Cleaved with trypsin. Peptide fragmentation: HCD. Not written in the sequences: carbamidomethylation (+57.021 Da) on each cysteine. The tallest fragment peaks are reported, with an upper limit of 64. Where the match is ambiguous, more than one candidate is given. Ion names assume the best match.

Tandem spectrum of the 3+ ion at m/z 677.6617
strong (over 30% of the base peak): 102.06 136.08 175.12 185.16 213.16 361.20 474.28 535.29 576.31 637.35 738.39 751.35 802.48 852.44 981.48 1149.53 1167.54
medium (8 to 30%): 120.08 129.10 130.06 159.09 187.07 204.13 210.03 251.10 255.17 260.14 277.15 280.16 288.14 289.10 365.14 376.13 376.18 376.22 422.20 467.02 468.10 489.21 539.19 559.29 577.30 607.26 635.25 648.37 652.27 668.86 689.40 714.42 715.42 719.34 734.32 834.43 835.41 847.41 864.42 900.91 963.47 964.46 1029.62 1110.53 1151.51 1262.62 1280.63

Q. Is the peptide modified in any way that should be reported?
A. Yep: carbamylation on the N-terminus.

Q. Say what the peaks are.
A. 102.06 [Imm-E], 136.08 [Imm-Y], 159.09 [Imm-W], 175.12 [y1], 187.07 [internal GE], 251.10 [internal YS], 277.15 [internal LY], 361.20 [y2], 365.14 [internal YSN], 474.28 [y3], 637.35 [y4], 734.32 [b6-NH3], 738.39 [y5], 751.35 [b6], 834.43 [y6-H2O], 835.41 [y6-NH3], 847.41 [b7-NH3], 852.44 [y6], 864.42 [b7], 963.47 [y7-H2O], 964.46 [y7-NH3], 981.48 [y7], 1110.53 [y8], 1149.53 [y9-H2O], 1167.54 [y9], 1262.62 [y10-H2O], 1280.63 [y10]

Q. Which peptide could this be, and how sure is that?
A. [Carbamyl]-VLYSNMLGEENTYLWR
Estimated confidence: 0.99